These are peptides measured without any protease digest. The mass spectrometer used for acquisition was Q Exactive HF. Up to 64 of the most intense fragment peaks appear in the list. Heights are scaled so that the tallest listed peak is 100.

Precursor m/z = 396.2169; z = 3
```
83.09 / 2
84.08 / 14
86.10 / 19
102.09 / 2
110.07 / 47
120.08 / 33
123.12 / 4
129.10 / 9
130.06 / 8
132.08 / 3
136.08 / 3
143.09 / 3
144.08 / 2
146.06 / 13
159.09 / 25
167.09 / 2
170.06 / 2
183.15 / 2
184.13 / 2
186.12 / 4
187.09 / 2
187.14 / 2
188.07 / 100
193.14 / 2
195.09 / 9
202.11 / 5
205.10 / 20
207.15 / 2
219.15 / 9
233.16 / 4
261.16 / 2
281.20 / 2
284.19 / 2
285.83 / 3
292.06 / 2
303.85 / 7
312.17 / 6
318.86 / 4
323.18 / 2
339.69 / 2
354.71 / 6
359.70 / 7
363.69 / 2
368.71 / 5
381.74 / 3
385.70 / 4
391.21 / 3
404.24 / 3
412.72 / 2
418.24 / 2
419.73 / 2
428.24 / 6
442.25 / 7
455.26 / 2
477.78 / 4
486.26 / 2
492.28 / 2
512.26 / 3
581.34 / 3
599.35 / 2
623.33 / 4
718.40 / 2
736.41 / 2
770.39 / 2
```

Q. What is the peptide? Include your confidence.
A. HGKDGKIFVW
ID confidence: high

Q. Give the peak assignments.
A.
84.08 imm K-NH3
86.10 imm L/I
110.07 imm H
120.08 imm F
159.09 imm W
167.09 a2
186.12 int(GK)
187.09 y1-H2O
195.09 b2
205.10 y1
233.16 int(IF-CO)
261.16 int(IF)
312.17 b6^2
323.18 b3
359.70 b7-H2O^2
368.71 b7^2
442.25 b8^2
623.33 b6
718.40 b7-H2O
736.41 b7

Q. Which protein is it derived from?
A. Gelsolin (GSN, P06396), residues 336 to 345 (not unique: other genes encoding it, 1).

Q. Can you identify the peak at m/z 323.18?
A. What appears at m/z 323.18 is b3, namely the first 3 residues (HGK), charge 1+.

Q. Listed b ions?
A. b2, b3, b6, b7 and b8.